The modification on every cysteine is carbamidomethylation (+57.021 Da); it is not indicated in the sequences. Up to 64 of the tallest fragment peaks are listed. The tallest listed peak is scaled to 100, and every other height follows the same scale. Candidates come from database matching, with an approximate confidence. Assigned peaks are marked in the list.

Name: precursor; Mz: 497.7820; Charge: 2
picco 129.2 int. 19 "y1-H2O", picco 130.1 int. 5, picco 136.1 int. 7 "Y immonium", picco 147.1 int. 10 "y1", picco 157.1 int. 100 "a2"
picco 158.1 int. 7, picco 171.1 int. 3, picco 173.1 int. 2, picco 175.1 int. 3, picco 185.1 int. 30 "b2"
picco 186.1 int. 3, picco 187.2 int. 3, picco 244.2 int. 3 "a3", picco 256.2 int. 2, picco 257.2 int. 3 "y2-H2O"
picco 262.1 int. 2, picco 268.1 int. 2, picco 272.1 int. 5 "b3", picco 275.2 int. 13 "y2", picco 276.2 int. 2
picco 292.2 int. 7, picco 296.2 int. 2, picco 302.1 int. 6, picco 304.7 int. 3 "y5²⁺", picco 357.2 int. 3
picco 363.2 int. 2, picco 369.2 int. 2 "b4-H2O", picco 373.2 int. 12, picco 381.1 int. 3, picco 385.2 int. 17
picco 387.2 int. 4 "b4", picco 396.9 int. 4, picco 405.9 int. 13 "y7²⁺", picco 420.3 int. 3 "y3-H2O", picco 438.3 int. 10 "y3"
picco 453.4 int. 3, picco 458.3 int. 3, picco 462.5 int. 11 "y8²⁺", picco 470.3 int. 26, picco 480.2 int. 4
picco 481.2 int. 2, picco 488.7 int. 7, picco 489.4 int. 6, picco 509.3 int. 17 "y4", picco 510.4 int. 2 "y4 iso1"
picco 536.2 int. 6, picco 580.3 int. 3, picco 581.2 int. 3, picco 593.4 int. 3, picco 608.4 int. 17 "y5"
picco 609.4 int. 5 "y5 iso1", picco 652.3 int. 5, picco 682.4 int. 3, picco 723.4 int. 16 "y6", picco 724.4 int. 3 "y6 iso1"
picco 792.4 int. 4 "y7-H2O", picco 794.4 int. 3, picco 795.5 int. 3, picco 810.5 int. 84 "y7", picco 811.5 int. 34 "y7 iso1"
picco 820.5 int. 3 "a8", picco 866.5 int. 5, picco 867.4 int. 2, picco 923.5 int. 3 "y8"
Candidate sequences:
1) ALSDVAYKK (99%)
Molecular formula: C45H75N11O14 | Mass error: -0.0 ppm | Matched intensity: 70% | Backbone bonds with an ion: 8 of 8 | Organism: Homo sapiens | Order not shown by the fragments: none

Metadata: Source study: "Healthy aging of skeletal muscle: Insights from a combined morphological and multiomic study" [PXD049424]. The analysed material came from Homo sapiens. Conditions of this sample: material: skeletal muscle biopsy; clinical group: healthy (no neuromuscular disorder); extract: whole tissue protein lysate, tryptic digest. enzyme=trypsin. Fragmentation by HCD; spectra measured on Orbitrap Fusion Lumos. MS2 resolution: low (0.5 m/z tolerance).